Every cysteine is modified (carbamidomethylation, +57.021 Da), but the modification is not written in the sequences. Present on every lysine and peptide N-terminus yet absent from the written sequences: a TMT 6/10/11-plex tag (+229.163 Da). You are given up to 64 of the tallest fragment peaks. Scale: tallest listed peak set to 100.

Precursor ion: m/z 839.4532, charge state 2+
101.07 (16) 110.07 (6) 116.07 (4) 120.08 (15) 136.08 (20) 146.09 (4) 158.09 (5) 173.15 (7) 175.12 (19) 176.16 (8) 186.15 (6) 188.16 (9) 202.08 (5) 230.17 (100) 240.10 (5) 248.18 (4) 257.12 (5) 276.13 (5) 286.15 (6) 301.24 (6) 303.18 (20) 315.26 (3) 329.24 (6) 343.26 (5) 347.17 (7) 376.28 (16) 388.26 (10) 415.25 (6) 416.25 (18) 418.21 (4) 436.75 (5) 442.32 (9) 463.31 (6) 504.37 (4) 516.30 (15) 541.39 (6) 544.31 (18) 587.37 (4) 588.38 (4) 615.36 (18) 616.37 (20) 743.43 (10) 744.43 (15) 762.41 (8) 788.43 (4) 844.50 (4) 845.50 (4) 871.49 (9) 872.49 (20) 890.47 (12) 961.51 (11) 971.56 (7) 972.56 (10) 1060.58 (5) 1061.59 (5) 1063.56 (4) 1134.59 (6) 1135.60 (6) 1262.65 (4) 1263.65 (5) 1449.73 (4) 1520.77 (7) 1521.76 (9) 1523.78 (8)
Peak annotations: 175.12 (y1 +R), 303.18 (y2 +Q), 788.43 (y7), 1063.56 (y9 +FQ), 1134.59 (y10 +A), 1262.65 (y11 +Q), 416.25 (b1 +W), 544.31 (b2 +Q), 890.47 (b5 +AFQ), 961.51 (b6 +A), 1060.58 (b7 +V), 158.09 (y1-NH3), 286.15 (y2-NH3), 388.26 (a1), 347.17 (int QAF), 418.21 (int AFQA), 101.07 (imm. Q), 120.08 (imm. F), 230.17 (tag ion), 1061.59 (b7 iso1), 1135.60 (y10 iso1), 1263.65 (y11 iso1)
Leading candidate: WQAFQAVVSEQR, secure
PTMs: only the fixed ones; Precursor error: +4.8 ppm; Matched intensity: 47%; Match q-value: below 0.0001; Protein's organism: Mus musculus; Residues whose order the peaks leave open: F4-Q5, V8-E10

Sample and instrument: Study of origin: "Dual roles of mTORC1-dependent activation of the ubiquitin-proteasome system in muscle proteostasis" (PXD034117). The sample material stems from Mus musculus. Sample conditions: material: skeletal muscle. Protease for the digest: trypsin. The instrument in this experiment was Q Exactive HF.